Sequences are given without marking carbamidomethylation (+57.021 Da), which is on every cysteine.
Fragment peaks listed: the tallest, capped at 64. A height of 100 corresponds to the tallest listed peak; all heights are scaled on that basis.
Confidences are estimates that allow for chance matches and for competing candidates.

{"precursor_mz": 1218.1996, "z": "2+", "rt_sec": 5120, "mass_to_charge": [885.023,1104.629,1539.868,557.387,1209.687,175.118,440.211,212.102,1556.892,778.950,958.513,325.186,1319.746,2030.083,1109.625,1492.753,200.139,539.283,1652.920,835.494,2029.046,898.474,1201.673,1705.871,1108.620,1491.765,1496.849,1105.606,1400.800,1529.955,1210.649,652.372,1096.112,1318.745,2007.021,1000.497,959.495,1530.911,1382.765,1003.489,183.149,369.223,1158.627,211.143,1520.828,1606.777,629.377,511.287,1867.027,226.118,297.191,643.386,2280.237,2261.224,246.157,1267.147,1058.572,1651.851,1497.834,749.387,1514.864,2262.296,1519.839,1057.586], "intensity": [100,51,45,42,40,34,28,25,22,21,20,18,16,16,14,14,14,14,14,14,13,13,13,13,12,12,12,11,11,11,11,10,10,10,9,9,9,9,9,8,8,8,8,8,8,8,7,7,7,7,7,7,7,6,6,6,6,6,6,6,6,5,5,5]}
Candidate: NIPNIDVLPIQGINVYDILRR [90%]
Elemental formula: C110H183N31O31 | Calculated mass: 2434.3696 Da | Mass error: +6.2 ppm | Bond coverage: 6 of 20 | Residues the ladder does not order: N1-I2, N4-D6, V7-L8, P9-D17, I18-R20
What each peak is: 175.118 y1, 183.149 int IP-CO, 200.139 a2, 211.143 int IP, 212.102 int PN, 297.191 a3, 325.186 b3, 440.211 int PNID, 539.283 int PNIDV, 557.387 y4, 749.387 b7-NH3, 778.950 y13++, 885.023 y15++, 1096.112 y19-NH3++, 1104.629 y19++, 1201.673 y10-NH3, 1209.687 precursor-NH3++, 1539.868 y13-NH3, 1556.892 y13, 1867.027 y16-NH3

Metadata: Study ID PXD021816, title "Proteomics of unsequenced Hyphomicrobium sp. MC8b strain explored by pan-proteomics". The analysed material came from Hyphomicrobium sp. MC8b. Conditions of this sample: strain: MC8b; material: cells; medium: mineral minimal medium; time: exponential phase; genome: PRJEB40967. Enzyme: trypsin. Mass spectrometer used: Q Exactive HF.